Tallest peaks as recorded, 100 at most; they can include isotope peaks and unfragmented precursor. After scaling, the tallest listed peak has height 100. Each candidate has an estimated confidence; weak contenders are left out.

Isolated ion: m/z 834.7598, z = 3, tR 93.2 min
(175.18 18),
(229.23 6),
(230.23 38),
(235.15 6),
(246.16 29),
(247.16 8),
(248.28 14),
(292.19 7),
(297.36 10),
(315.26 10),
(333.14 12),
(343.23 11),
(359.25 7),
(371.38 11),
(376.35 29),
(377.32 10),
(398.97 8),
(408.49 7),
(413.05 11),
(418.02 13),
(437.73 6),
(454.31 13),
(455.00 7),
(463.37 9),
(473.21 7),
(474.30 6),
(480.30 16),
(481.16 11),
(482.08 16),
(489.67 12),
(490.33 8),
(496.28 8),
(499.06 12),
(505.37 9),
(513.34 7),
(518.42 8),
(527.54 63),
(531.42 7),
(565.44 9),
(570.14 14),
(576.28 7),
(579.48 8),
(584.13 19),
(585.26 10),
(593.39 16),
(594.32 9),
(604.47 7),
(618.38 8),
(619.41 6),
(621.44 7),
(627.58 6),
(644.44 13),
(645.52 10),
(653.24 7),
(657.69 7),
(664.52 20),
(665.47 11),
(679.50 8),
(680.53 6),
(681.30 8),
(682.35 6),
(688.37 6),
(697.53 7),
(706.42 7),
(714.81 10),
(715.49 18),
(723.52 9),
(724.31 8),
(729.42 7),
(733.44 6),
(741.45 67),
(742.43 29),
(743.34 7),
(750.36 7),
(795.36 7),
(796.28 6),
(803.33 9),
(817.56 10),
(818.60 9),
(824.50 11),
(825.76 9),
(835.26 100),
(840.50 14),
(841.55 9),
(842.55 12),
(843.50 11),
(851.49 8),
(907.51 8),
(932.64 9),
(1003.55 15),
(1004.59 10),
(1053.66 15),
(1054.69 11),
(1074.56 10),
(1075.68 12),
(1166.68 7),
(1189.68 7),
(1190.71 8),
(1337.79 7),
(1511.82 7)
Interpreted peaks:
- y1 +R, 175.18
- y2 +A, 246.16
- y6, 644.44
- y7 +P, 741.45
- y7++, 371.38
- y8 +V, 840.50
- y9 +Y, 1003.55
- y10 +A, 1074.56
- y11 +D, 1189.68
- b2 +[TMT6plex]-IH, 480.30
- b3 +L, 593.39
- b3++, 297.36
- b4 +A, 664.52
- b5 +C[Carbamidomethyl], 824.50
- b7++ +TA, 499.06
- b8 +G, 1053.66
- b8++, 527.54
- b9 +I, 1166.68
- b9++, 584.13
- b10++ +F, 657.69
- b12++ +DA, 750.36
- y2-NH3, 229.23
- b6-H2O, 907.51
- a3, 565.44
- b1 or y3-H2O, 343.23
- b6++ or b2-NH3, 463.37
- b4 M+1, 665.47
- y7 M+1, 742.43
- y8 M+1, 841.55
- y9 M+1, 1004.59
- b8 M+1, 1054.69
What it could be: {"[TMT6plex]-IHLAC[Carbamidomethyl]TAGIFDAYVPPEGDAR": "99%"}
PTMs: a TMT 6/10/11-plex tag on the N-terminus and carbamidomethylation on C5
Monoisotopic mass: 2501.2576 Da
Precursor mass error: -0.0 ppm
Matched intensity: 40%
Source protein: Large ribosomal subunit protein mL45 (MRPL45, Q9BRJ2)
Location: 76-96
Protein's organism: Homo sapiens
Observed mass: 2501.258 Da

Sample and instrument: Species: Homo sapiens. enzyme=trypsin. The instrument was Orbitrap Fusion, and the fragmentation method was HCD. Fragment tolerance: 0.5 m/z.